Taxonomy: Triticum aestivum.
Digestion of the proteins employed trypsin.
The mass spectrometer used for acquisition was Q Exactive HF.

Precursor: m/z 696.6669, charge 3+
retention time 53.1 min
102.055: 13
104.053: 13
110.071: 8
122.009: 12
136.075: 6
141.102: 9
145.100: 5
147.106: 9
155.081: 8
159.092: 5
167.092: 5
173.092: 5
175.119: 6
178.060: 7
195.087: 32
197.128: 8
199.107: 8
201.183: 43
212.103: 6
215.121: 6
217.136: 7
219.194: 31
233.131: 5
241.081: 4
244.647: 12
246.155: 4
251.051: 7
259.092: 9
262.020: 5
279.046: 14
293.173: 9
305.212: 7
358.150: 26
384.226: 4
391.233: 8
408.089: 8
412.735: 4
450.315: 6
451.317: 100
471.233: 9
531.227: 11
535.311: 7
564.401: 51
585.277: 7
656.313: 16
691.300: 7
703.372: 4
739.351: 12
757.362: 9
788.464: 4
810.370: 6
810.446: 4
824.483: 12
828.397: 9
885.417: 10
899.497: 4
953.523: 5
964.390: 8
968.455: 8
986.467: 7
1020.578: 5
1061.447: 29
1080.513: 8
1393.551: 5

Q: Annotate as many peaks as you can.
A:
102.055 → imm. E
104.053 → imm. M
110.071 → imm. H
136.075 → imm. Y
155.081 → int(AT-H2O)
167.092 → a2
173.092 → int(AT)
195.087 → b2
241.081 → int(EE-H2O)
251.051 → int(TC(+45.99))
259.092 → int(EE)
279.046 → int(C(+45.99)E)
305.212 → whole tag
358.150 → b3
408.089 → int(C(+45.99)EE)
451.317 → y1
471.233 → b4
564.401 → y2
585.277 → b5
656.313 → b6
739.351 → b7-H2O
757.362 → b7
824.483 → y4
828.397 → b8
885.417 → b9
953.523 → y5
968.455 → b10-H2O
986.467 → b10
1393.551 → b13

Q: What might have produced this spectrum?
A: GHYLNATAGTC(+45.99)EEMIK(+304.21) (almost certain, 99%)

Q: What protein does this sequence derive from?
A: Ribulose bisphosphate carboxylase large chain (rbcL, P11383), residues 237 to 252; it is shared, with other genes numbering 6.

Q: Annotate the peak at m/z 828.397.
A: The ion b8 gives the peak at m/z 828.397; it corresponds to the first 8 residues (GHYLNATA), charge 1+.

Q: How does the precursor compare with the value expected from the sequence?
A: The calculated m/z is 696.6670, so the error is -0.2 ppm.

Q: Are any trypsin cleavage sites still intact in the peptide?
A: The peptide contains none.